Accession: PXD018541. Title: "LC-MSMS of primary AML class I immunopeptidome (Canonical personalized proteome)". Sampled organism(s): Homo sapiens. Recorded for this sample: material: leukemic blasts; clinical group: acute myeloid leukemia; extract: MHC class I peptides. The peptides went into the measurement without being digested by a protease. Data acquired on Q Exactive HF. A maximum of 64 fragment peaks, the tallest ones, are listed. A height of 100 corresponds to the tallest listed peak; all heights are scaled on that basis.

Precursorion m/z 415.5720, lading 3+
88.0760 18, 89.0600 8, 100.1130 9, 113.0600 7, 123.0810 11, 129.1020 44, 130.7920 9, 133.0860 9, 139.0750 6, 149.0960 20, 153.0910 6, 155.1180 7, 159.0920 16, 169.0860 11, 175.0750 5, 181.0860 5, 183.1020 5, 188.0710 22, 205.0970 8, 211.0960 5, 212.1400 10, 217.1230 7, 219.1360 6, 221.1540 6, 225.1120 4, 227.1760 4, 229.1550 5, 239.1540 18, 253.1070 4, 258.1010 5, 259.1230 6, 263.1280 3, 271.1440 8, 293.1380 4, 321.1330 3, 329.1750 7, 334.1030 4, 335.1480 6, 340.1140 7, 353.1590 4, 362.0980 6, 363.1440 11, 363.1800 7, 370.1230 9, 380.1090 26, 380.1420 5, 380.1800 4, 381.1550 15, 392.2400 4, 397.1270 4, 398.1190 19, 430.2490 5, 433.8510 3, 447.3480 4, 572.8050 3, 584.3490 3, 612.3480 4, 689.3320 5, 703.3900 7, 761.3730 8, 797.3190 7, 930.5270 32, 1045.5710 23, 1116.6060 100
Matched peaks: imm(W) (159.0920); y1 (205.0970); y7++ (430.2490); y6 (703.3900); y8 (1045.5710); y9 (1116.6060)
ID: KAWRGTLARW
Assignment confidence: 99%
Molecular formula: C58H89N19O12 | Backbone bonds with an ion: 5 of 9 | Protein's organism: Homo sapiens | Order not fixed by the main ion series: G5-R9